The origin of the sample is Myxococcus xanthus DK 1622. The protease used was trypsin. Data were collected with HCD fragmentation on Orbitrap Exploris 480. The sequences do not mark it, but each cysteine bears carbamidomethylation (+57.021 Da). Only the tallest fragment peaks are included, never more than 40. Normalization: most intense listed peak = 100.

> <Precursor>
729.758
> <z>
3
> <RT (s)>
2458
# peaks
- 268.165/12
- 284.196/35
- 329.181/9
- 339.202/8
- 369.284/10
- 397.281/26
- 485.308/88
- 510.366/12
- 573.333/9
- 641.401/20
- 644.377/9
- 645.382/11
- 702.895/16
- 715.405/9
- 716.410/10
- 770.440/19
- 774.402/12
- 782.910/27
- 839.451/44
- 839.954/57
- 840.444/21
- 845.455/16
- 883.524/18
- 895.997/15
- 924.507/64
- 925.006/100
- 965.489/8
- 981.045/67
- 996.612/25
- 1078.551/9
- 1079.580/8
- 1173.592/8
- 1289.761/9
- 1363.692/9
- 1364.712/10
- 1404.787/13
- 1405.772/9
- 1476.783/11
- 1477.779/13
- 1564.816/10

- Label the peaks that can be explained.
  * 485.308 = y5
* 641.401 = y7 +GV
* 770.440 = y8 +E
* 883.524 = y9 +L
* 996.612 = y10 +L
* 1289.761 = y13 +GHV
* 645.382 = y13^2
* 1404.787 = y14 +N[+0.9840]
* 702.895 = y14^2
* 1564.816 = y15 +C
* 782.910 = y15^2
* 839.451 = y16^2 +L
* 895.997 = y17^2 +L
* 924.507 = y18^2 +G
* 981.045 = y19^2 +I
* 397.281 = b4
* 510.366 = b5 +L
* 774.402 = y15-NH3^2
* 369.284 = a4
* 268.165 = int(PGL)
* 284.196 = int(LIG)
* 339.202 = int(PGLA)
* 839.954 = y16^2 iso1
* 925.006 = y18^2 iso1

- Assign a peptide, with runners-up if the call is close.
  * ILIGLLCN[+0.9840]GHVLLEGVPGLAK	99%

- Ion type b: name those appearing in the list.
  b4 and b5.

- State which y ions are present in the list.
  y5, y7, y8, y9, y10, y13, y14, y15, y16, y17, y18 and y19.